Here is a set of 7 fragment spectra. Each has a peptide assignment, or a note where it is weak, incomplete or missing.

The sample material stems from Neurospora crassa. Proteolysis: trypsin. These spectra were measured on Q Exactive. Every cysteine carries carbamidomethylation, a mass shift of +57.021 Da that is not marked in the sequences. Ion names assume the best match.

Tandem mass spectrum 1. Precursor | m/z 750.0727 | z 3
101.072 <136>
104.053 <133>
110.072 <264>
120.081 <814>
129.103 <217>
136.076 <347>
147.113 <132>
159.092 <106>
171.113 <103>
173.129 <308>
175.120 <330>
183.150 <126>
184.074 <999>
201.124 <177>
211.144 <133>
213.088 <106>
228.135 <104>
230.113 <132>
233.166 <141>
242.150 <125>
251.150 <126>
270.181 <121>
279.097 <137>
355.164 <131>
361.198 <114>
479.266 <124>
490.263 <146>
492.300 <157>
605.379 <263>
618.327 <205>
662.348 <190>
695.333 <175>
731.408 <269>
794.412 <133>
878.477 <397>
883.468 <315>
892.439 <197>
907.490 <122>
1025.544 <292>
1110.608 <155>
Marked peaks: 101.072 is Q immonium | 110.072 is H immonium | 120.081 is F immonium | 136.076 is Y immonium | 175.120 is y1 | 228.135 is int(IN) | 242.150 is int(LQ) | 251.150 is b2 | 279.097 is int(YD) | 361.198 is b3-H2O | 490.263 is y4 | 492.300 is b4 | 605.379 is b5 | 618.327 is y5 | 731.408 is y6 | 878.477 is y7 | 883.468 is b7 | 1025.544 is y8 | 1110.608 is b9
Call: HLQLIYDINLFFLQSVER
Reliability: firm
Could also be: none in contention
Modified residues: none
Calculated monoisotopic mass: 2247.2052 Da

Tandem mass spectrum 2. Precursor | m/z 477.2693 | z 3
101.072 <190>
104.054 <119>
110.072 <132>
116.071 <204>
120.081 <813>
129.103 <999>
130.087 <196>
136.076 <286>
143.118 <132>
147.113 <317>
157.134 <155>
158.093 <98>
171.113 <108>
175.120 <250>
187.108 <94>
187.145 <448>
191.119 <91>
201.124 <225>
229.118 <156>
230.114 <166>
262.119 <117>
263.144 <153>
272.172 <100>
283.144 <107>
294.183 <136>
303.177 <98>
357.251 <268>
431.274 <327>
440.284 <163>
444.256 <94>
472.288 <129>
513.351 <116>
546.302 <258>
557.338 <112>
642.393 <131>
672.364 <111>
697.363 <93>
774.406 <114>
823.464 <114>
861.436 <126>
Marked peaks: 129.103 is y1-H2O | 130.087 is y1-NH3 | 147.113 is y1 | 431.274 is y4 | 546.302 is y5 | 774.406 is y7 | 861.436 is y8
Call: VKLDLSDLDGARK
Reliability: good
Could also be: none in contention
Modified residues: none
Calculated monoisotopic mass: 1428.7936 Da

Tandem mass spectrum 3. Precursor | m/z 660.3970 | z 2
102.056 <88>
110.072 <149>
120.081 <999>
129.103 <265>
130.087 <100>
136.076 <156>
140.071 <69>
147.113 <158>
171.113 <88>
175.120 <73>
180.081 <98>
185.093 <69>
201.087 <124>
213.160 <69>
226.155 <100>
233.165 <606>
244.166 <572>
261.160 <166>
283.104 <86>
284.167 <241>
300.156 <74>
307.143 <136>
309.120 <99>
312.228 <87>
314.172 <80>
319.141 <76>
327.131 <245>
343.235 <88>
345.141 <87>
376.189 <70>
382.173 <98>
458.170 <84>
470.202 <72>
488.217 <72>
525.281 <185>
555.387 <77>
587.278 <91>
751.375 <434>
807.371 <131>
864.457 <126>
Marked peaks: 120.081 is F immonium | 129.103 is y1-H2O | 130.087 is y1-NH3 | 147.113 is y1 | 213.160 is int(VL) | 226.155 is y2-H2O | 233.165 is a2 | 244.166 is y2 | 261.160 is b2 | 312.228 is int(VVL) | 319.141 is int(NGF) | 343.235 is y3 | 555.387 is y5 | 864.457 is b8
Call: IFSNGFVVLVPK
Reliability: good
Could also be: none in contention
Modified residues: none
Calculated monoisotopic mass: 1318.7649 Da

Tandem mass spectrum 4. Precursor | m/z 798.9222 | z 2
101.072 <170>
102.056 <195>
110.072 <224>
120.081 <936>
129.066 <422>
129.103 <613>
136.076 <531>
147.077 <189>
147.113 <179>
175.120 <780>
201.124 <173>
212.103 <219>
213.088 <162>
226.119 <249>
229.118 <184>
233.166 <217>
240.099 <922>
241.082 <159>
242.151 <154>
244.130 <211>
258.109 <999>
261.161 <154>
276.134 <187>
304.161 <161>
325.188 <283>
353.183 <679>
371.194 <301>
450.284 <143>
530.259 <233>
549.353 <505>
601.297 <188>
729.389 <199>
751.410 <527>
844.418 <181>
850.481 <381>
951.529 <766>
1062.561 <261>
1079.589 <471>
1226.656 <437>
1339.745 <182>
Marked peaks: 101.072 is Q immonium | 102.056 is a1 | 120.081 is F immonium | 175.120 is y1 | 201.124 is int(TV) | 233.166 is int(LF-CO) | 240.099 is b2-H2O | 241.082 is b2-NH3 | 242.151 is int(QL) | 258.109 is b2 | 261.161 is int(LF) | 276.134 is int(FQ) | 353.183 is b3-H2O | 371.194 is b3 | 450.284 is y3 | 549.353 is y4 | 751.410 is y6 | 850.481 is y7 | 951.529 is y8 | 1062.561 is y9-NH3 | 1079.589 is y9 | 1226.656 is y10 | 1339.745 is y11
Call: EQLFQTVSDVFKR
Reliability: firm
Could also be: none in contention
Modified residues: none
Calculated monoisotopic mass: 1595.8308 Da

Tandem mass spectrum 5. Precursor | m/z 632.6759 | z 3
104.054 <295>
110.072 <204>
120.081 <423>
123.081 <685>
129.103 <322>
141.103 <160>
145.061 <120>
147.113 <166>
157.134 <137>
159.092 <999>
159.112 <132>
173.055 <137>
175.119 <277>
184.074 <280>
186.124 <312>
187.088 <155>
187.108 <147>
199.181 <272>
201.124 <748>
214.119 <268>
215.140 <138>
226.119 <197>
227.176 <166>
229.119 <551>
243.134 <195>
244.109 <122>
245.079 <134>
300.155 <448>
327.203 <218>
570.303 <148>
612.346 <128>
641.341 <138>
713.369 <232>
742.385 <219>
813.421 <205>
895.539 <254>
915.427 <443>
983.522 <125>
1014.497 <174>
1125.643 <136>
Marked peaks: 104.054 is M immonium | 110.072 is H immonium | 129.103 is y1-H2O | 145.061 is a2 | 147.113 is y1 | 159.092 is W immonium | 173.055 is b2 | 612.346 is y5 | 895.539 is y8 | 1125.643 is y10
Call: DGGWELIMVGLLHQLSK
Reliability: good
Could also be: none in contention
Modified residues: none
Calculated monoisotopic mass: 1894.9975 Da

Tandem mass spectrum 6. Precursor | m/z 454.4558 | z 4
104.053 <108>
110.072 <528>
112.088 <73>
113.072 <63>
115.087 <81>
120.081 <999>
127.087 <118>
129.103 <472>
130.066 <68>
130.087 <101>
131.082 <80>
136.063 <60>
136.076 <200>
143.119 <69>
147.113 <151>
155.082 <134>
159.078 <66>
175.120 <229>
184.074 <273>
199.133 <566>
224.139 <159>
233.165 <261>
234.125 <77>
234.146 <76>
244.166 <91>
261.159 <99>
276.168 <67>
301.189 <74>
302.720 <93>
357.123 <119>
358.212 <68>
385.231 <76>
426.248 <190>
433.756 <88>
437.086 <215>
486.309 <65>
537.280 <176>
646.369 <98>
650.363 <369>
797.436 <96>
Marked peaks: 110.072 is H immonium | 129.103 is y1-H2O | 130.087 is y1-NH3 | 131.082 is a2 | 136.076 is Y immonium | 147.113 is y1 | 159.078 is b2 | 234.146 is y2
Call: GTPGPWGGHGSPY[Phospho]LHSK
Reliability: speculative
Could also be: GTPGPWGGHGS[Phospho]PYLHSK [speculative]
These differ only in where the modification sits.

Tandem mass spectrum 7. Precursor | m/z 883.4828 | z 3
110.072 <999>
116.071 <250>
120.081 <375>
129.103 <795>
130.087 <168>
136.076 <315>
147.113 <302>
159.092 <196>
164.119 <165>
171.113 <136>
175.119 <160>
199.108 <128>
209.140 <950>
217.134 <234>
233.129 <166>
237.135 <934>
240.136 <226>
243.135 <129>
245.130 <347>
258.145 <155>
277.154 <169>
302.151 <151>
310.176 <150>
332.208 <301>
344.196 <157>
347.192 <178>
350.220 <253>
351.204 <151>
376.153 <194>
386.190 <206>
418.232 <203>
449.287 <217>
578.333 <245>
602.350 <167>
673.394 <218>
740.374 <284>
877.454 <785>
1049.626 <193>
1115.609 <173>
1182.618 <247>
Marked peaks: 110.072 is H immonium | 120.081 is F immonium | 129.103 is y1-H2O | 130.087 is y1-NH3 | 147.113 is y1 | 171.113 is int(PT-CO) | 199.108 is int(PT) | 209.140 is a2 | 217.134 is int(PF-CO) | 237.135 is b2 | 243.135 is int(EL) | 245.130 is int(PF) | 258.145 is y2-H2O | 332.208 is b3-H2O | 344.196 is int(PFV) | 347.192 is y3 | 350.220 is b3 | 418.232 is y4 | 449.287 is b4 | 578.333 is b5 | 602.350 is y6 | 673.394 is y7 | 1049.626 is b9 | 1115.609 is y11
Call: HVLVEKPFVPTSAQAEELAALAAEK
Reliability: good
Could also be: none in contention
Modified residues: none
Calculated monoisotopic mass: 2647.4221 Da